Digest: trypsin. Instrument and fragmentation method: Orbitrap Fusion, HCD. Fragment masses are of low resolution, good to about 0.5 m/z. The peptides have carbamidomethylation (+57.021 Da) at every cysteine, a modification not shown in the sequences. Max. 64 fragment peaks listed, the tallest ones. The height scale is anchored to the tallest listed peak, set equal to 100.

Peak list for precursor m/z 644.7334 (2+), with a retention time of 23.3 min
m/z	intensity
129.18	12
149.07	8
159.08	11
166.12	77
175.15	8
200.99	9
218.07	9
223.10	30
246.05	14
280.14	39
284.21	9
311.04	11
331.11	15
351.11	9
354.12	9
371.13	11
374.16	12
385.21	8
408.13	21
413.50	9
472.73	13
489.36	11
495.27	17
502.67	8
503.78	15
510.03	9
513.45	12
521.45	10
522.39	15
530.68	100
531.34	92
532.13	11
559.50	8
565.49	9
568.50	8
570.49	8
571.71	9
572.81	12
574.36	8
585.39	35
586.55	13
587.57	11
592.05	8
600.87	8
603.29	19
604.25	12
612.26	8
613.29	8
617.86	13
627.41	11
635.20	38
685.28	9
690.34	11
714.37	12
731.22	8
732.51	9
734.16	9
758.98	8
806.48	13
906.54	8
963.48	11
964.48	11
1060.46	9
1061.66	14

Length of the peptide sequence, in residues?
It contains 14 residues.

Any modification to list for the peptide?
Yes. The peptide carries the following: oxidation on M14.

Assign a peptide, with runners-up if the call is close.
MNSGSGMESGAGGM(ox) - confident, 99%

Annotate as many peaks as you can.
{"166.12": "y1", "223.10": "y2", "280.14": "y3", "351.11": "y4", "408.13": "y5", "495.27": "y6", "246.05": "b2", "149.07": "y1-NH3", "218.07": "a2"}